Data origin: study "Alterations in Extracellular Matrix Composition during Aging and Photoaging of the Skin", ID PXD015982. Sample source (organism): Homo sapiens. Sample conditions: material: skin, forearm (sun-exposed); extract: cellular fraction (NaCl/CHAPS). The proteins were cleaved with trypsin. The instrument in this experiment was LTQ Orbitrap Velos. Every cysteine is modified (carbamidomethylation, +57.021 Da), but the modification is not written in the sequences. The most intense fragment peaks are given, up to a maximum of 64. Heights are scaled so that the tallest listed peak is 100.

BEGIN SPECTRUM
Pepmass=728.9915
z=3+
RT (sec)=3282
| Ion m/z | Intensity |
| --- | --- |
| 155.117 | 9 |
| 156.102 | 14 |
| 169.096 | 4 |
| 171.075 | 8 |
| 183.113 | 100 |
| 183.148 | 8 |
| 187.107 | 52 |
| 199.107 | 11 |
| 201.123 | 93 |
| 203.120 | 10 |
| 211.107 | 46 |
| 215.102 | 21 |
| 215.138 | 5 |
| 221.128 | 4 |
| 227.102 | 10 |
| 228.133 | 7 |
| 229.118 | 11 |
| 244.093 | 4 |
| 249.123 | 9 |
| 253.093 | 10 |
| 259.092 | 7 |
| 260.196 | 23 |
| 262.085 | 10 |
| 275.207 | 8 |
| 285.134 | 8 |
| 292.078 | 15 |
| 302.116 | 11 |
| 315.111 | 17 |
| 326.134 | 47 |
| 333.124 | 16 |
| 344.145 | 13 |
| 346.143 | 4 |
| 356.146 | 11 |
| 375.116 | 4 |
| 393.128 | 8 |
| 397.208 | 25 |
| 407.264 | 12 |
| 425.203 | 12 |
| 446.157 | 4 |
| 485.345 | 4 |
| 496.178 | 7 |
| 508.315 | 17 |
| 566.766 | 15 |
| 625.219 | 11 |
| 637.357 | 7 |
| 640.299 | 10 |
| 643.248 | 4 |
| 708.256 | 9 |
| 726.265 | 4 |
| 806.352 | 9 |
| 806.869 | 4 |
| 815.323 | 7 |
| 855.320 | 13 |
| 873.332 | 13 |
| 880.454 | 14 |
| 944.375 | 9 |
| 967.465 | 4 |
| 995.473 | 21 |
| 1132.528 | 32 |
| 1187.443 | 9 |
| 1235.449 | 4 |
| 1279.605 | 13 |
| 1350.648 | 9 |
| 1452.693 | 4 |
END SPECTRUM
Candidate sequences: {"EVDVMCTAFHDNEETFLK": "99%"}
PTMs: only the fixed ones
Molecular formula: C94H141N23O33S2
Intensity explained: 64%
Bonds covered: 12 of 17
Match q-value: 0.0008
Source protein: Albumin (ALB, P02768)
Location: 143-160
Taxon: Homo sapiens
Measured neutral mass: 2183.953 Da
Specificity: one end was not made by the enzyme
Order not fixed by the main ion series: E1-V2, V4-M5, C6-T7, N12-E13, L17-K18
Assigned peaks: 187.107: internal VD-CO, 201.123: a2, 211.107: b2-H2O, 215.102: internal VD, 221.128: internal TF-CO, 229.118: b2, 244.093: internal NE, 249.123: internal TF, 253.093: internal HD, 259.092: internal EE, 260.196: y2, 262.085: internal CT, 285.134: internal FH, 292.078: internal MC, 315.111: internal CTA-H2O, 326.134: b3-H2O, 333.124: internal CTA, 344.145: b3, 346.143: internal DVM, 375.116: internal MCT-H2O, 393.128: internal MCT, 407.264: y3, 425.203: b4-H2O, 496.178: internal HDNE, 508.315: y4, 566.766: y9++, 637.357: y5, 640.299: y10++, 806.352: y13++, 880.454: y7, 995.473: y8, 1132.528: y9, 1279.605: y10, 1350.648: y11